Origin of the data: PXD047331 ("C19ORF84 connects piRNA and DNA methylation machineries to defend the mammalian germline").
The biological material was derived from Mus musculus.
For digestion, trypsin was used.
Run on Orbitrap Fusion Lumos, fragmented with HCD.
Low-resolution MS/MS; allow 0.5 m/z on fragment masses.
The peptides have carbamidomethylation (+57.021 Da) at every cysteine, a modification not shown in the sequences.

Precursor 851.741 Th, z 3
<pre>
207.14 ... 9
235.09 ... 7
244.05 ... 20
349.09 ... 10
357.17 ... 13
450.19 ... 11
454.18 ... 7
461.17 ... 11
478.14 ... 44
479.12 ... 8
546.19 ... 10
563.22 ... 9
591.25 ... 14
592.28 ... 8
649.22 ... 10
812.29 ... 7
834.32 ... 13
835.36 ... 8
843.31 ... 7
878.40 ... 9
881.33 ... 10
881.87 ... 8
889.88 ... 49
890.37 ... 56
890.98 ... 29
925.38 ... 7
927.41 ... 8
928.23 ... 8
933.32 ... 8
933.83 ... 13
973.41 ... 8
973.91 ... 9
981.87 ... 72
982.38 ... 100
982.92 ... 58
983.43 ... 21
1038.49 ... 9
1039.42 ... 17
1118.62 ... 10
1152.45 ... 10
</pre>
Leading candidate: SFNEIPSPGDNGWLNLYHFW[Trp->Kynurenin]R
Assignment confidence: 85%
Other contenders: -
Modifications: oxidation to kynurenine on W20
Calculated monoisotopic mass: 2552.1873 Da
Share of listed intensity explained: 49%
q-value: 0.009
Observed mass: 2552.201 Da
Order not fixed by the main ion series: S1-F2, P8-W13, H18-R21
Explained peaks: 207.14 -> a2, 235.09 -> b2, 349.09 -> b3, 450.19 -> a4, 461.17 -> b4-NH3, 478.14 -> b4, 479.12 -> b4 iso1, 563.22 -> a5, 591.25 -> b5, 649.22 -> y4, 812.29 -> y5, 881.33 -> y14-NH3++ or y14-H2O++, 890.37 -> y14++, 925.38 -> y6, 933.83 -> y15++, 982.38 -> y16++, 1038.49 -> y17++, 1039.42 -> y7, 1152.45 -> y8